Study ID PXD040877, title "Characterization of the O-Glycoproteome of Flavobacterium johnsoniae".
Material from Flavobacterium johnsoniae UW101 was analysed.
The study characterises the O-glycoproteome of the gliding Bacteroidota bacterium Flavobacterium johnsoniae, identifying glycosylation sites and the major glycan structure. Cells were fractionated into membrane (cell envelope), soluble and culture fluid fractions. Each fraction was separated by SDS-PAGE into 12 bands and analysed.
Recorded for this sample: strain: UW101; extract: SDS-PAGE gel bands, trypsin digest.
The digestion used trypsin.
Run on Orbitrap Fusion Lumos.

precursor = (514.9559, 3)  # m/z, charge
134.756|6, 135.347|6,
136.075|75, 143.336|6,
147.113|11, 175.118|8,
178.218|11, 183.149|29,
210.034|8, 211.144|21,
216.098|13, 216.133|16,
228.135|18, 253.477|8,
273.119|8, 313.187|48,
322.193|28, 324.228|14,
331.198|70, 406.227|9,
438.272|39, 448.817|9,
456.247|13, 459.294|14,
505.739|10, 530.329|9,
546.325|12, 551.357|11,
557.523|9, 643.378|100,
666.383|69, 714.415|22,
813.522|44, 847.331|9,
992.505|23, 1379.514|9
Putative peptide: PIINIDYAPSKPSK - very strong
Molecular formula: C71H115N17O21
Theoretical neutral mass: 1541.8453 Da
Cleavages seen: 11 of 13
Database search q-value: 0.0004
Observed mass: 1541.846 Da
Residues the ladder does not order: P1-I2, P12-S13
Assignments: 147.113: y1 | 331.198: y3 | 459.294: y4 | 546.325: y5 | 643.378: y6 | 322.193: y6^2 | 714.415: y7 | 992.505: y9 | 211.144: b2 | 324.228: b3 | 438.272: b4 | 551.357: b5 | 666.383: b6 | 216.133: y2-H2O | 313.187: y3-H2O | 183.149: a2 | 228.135: internal-IN | 456.247: internal-INID | 136.075: immonium Y